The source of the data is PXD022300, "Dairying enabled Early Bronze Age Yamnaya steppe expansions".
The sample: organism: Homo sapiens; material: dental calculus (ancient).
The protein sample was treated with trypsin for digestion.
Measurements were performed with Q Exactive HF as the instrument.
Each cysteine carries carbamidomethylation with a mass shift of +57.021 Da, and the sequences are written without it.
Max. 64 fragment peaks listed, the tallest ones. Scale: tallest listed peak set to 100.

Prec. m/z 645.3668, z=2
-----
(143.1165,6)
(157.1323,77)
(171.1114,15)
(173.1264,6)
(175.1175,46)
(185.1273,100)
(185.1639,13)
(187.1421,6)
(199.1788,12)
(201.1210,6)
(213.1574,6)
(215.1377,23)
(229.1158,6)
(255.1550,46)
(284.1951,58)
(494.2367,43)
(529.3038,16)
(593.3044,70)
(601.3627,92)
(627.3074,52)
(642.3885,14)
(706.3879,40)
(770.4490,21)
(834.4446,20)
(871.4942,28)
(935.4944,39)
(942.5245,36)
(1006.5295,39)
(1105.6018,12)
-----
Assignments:
143.1165 internal VA-CO
157.1323 a2
171.1114 internal VA
173.1264 internal VT-CO
175.1175 y1
185.1273 b2
185.1639 internal IV-CO
201.1210 internal VT
213.1574 internal IV
284.1951 b3
494.2367 y4
529.3038 y5-CH4SO
593.3044 y5
642.3885 y6-CH4SO
706.3879 y6
770.4490 y7-CH4SO
834.4446 y7
871.4942 y8-CH4SO
935.4944 y8
1006.5295 y9
1105.6018 y10
Suggested sequence: AIVATQIVTAM(+15.99)R [toss-up] or AIVATQLVTAM(+15.99)R [toss-up]